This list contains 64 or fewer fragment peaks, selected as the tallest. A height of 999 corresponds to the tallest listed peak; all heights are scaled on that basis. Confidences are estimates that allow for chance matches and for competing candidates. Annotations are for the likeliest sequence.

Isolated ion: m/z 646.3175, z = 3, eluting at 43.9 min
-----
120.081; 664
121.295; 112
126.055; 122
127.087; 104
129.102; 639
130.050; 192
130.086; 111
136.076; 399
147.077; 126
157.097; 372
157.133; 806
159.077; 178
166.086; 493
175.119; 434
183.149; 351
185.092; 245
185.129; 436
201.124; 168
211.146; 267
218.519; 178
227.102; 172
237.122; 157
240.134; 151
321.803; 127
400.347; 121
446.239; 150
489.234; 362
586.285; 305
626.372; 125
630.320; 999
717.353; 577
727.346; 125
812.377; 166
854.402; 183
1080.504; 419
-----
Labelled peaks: 175.119 -> y1 +R | 446.239 -> y4 +PSS | 630.320 -> y6 +PS | 717.353 -> y7 +S | 1080.504 -> y10 +PEH | 185.129 -> b2 +AL | 727.346 -> y13-H2O^2 | 157.133 -> a2 | 157.097 -> int SP-CO | 183.149 -> int PL-CO | 185.092 -> int SP | 201.124 -> int LS | 211.146 -> int PL | 227.102 -> int PE | 489.234 -> int PLYD | 586.285 -> int PPLYD | 136.076 -> imm(Y)
Peptide: ALSPPLYDPEHSPSPSSR [highly likely]
Mods: none | Monoisotopic mass: 1935.9327 Da | Bond coverage: 6 of 17 | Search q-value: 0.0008 | Observed mass: 1935.931 Da | Cleavage: one end was not made by the enzyme | Order taken from the database: A1-L2, S3-D8, P9-H11, P13-S14, P15-S17

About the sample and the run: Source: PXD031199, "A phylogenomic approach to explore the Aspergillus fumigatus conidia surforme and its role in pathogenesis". Trypsin shaving of the conidial surface of four Aspergillus species (A. fumigatus, A. fischeri, A. oerlinghausenensis, A. lentulus) in resting and swollen (4 h germinated) conidia. The aim is to find surface proteins unique to A. fumigatus. Three biological replicates per species. Protease used: trypsin. The instrument in this experiment was Q Exactive HF.